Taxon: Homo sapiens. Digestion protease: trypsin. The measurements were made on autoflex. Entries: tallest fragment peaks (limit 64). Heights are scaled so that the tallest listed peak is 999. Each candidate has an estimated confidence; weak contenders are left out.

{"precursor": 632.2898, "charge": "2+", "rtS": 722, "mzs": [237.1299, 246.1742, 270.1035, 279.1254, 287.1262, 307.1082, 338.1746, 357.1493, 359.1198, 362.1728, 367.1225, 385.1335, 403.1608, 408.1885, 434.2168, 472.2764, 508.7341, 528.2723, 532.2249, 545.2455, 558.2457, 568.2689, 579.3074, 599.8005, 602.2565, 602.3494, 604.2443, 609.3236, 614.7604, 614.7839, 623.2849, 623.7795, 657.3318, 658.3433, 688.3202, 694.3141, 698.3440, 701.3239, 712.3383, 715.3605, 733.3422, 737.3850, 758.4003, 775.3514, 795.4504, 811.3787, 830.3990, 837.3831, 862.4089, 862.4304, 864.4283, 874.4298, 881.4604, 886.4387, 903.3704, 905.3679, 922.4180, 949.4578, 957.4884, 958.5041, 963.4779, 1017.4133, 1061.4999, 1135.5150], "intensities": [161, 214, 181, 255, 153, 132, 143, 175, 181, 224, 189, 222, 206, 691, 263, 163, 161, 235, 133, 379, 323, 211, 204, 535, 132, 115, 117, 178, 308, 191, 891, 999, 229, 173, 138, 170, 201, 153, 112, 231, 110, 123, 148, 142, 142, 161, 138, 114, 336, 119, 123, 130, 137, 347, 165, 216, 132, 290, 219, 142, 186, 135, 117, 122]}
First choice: QGESFAVHTC[+57.0215]K
P(correct): 99%
PTMs: carbamidomethylation on C10
Precursor mass error: -5.0 ppm
Bonds covered: 6 of 10
Residues whose order the peaks leave open: G2-E3, A6-V7, T9-K11
Marked peaks:
precursor-NH3++	623.7795
precursor-H2O++	623.2849
y3	408.1885
y4	545.2455
y8	949.4578
y6	715.3605
b4-NH3	385.1335
y10++	568.2689
b7-H2O	701.3239
b6-H2O	602.2565
y10	1135.5150
y7	862.4304